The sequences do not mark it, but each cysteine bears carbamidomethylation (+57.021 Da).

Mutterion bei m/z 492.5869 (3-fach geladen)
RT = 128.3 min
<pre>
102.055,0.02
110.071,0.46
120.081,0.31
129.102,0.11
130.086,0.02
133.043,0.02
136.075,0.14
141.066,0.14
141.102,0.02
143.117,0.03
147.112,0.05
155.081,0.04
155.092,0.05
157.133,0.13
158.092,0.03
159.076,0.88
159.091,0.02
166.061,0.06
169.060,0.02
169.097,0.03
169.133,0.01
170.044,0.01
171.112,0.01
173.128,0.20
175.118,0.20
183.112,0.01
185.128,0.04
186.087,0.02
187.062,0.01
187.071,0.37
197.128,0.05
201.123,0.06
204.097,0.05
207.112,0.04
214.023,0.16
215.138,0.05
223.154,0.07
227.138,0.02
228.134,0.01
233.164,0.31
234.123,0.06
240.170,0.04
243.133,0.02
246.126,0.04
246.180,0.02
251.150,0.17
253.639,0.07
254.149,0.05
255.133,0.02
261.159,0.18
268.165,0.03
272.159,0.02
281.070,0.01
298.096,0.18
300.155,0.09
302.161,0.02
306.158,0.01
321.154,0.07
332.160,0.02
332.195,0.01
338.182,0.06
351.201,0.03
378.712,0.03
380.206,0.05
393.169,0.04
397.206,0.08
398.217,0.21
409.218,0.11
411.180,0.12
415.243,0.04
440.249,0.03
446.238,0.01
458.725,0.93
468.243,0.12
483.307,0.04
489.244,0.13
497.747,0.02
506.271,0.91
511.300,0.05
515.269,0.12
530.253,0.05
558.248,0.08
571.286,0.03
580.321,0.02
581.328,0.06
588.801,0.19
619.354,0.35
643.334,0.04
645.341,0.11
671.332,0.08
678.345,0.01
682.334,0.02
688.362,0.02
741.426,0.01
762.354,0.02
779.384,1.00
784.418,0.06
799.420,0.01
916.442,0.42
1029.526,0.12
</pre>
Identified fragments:
175.118 y1
338.182 y2
409.218 y3
506.271 y4
253.639 y4^2+
619.354 y5
779.384 y6
916.442 y7
458.725 y7^2+
1029.526 y8
515.269 y8^2+
588.801 y9^2+
645.341 y10^2+
187.071 b2
300.155 b3
158.092 y1-NH3
321.154 y2-NH3
489.244 y4-NH3
762.354 y6-NH3
169.060 b2-H2O
159.076 a2
272.159 a3
141.102 internal-PA-CO
157.133 internal-AI-CO
169.097 internal-PA
185.128 internal-AI
223.154 internal-LH-CO
233.164 internal-IF-CO
251.150 internal-LH
261.159 internal-IF
298.096 internal-HC
332.160 internal-PAY
332.195 internal-AIF
398.217 internal-FLH
411.180 internal-LHC
511.300 internal-IFLH
558.248 internal-FLHC
110.071 imm H
120.081 imm F
133.043 imm C(cam)
136.075 imm Y
Candidates, best first:
- DAIFLHCLPAYR | 0.99
PTMs: only the fixed ones
Theoretical neutral mass: 1474.7391 Da
Cleavages seen: 10 of 11
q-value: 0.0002
Stretches of unproven order: D1-A2

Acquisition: Conditions of this sample: organism: microbial mat metagenome (Epsilon- and Gammaproteobacteria); material: filamentous microbial biofilm; setting: shallow-water marine gas vent, about 3 m depth; extract: total protein, Laemmli buffer and urea, in-gel trypsin digest; method: label-free nanoLC-MS/MS, C18, Q Exactive HF, data-dependent acquisition. Enzyme used for proteolysis: trypsin.